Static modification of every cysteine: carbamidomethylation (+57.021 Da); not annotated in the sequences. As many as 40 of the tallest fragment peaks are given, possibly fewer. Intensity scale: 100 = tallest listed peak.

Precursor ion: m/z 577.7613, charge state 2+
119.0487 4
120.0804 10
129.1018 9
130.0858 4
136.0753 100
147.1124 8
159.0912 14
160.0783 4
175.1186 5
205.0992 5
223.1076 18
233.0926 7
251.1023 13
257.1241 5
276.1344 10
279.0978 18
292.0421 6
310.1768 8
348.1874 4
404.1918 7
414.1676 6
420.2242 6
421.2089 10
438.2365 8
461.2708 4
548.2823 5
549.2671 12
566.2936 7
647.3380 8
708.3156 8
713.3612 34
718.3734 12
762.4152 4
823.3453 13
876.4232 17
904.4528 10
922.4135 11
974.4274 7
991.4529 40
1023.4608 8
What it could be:
1. YN(deam)YFQQYK: 0.99
Modified residues: deamidation on N2
Formula: C56H71N11O16
Precursor error: +0.0 ppm
Intensity explained: 71%
Bond coverage: 7 of 7
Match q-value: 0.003
Annotated peaks: imm(Y) (136.0753), y(7) (991.4529), y(5) (713.3612), b(2) (279.0978), y(6) (876.4232), a(2) (251.1023), y(4)-NH3 (549.2671), y(3)-NH3 (421.2089), imm(F) (120.0804), int. FQ (276.1344), y(1)-H2O (129.1018), y(1) (147.1124), y(2) (310.1768), y(3) (438.2365), int. FQQ (404.1918), y(7)-NH3 (974.4274), y(4) (566.2936), a(3) (414.1676), y(3)-H2O (420.2242), int. QQ (257.1241), y(4)-H2O (548.2823), y(1)-NH3 (130.0858)

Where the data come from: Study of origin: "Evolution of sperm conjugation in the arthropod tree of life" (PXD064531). Sample conditions: organism: Cuerna striata; material: spermatostyles (pooled from several males); extract: SDS-PAGE gel slice, in-gel tryptic digest; fraction: gel slice 2. The peptides result from digestion with trypsin. The peptides were measured on Orbitrap Fusion Lumos.